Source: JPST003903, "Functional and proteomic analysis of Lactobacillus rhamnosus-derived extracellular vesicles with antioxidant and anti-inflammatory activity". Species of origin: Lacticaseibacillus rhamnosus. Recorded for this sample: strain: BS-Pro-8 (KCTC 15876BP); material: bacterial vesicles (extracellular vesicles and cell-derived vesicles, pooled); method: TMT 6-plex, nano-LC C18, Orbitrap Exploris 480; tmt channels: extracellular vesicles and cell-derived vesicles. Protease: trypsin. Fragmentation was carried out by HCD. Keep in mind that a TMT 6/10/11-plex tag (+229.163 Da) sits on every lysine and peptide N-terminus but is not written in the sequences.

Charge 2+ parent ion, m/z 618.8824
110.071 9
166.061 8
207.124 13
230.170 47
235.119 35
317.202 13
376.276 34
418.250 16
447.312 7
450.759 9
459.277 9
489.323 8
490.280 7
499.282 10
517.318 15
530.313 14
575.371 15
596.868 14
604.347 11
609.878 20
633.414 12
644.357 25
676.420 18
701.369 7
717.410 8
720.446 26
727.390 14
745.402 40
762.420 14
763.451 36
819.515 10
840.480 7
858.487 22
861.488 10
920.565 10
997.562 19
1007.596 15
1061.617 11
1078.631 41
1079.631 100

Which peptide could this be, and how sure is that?
STVSGTVK
Confidence: secure

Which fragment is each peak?
230.170 whole tag; 317.202 b(1)+; 376.276 y(1)+; 418.250 b(2)+; 489.323 a(3)+; 517.318 b(3)+; 604.347 b(4)+; 609.878 prec-H2O++; 633.414 y(4)+; 720.446 y(5)+; 762.420 b(6)+; 819.515 y(6)+; 861.488 b(7)+; 920.565 y(7)+
Apparently also in the isolation window: SAAANTIPHSTGAAK (3+), giving 447.312 y(2)+; 459.277 b(3)+; 530.313 b(4)+; 575.371 y(4)+; 644.357 b(5)+; 676.420 y(5)+; 745.402 b(6)+; 763.451 y(6)+; 858.487 b(7)+; 997.562 y(8)+